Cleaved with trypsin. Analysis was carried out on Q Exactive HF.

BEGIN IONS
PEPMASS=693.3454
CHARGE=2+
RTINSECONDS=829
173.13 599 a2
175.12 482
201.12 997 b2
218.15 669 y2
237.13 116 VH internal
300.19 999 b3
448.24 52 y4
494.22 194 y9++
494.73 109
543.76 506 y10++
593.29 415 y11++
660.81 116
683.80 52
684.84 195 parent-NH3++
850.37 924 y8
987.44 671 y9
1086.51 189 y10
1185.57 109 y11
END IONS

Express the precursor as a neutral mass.
Neutral mass = 2 × (m/z − 1.00728) = 1384.676 Da.

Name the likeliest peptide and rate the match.
TVVVHSEADTEAK [90%]

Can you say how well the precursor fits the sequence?
The m/z calculates to 693.3490, so the error is -5.2 ppm.

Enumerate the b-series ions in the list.
b2 and b3.

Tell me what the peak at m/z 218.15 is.
What appears at m/z 218.15 is y2, namely the last 2 residues (AK), charge 1+.